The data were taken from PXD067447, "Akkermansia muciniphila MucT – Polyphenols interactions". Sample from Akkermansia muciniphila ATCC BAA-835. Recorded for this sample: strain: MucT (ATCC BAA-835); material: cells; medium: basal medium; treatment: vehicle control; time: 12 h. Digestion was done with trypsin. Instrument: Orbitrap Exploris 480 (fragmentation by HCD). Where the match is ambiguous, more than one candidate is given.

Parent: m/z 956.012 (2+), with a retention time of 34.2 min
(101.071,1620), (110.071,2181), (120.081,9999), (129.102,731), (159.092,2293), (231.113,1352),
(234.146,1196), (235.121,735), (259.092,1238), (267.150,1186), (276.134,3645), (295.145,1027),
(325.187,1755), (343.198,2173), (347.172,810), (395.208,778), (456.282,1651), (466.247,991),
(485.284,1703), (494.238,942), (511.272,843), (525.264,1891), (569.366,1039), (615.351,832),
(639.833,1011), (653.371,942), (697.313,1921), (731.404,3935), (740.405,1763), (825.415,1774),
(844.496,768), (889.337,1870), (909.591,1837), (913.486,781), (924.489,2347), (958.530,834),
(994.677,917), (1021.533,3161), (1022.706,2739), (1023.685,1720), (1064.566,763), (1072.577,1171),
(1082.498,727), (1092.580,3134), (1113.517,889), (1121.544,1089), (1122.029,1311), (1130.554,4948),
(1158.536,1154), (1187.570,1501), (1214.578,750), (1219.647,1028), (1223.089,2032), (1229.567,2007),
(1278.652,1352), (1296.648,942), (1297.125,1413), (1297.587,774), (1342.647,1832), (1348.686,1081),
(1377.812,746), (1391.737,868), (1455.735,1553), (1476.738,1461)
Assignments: 343.198 b(3), 1229.567 y(10), 889.337 y(7), 909.591 b(8), 1342.647 y(11), 325.187 b(3)-H2O, 456.282 b(4), 101.071 Imm-Q, 1455.735 y(12), 259.092 y(2)-H2O, 1158.536 y(9), 569.366 b(5), 1377.812 b(12)
Best hit: ITQILLARLPEEQEEE (firm, 99%)
Chemical formula: C83H139N21O30; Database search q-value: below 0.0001; Species: Akkermansia muciniphila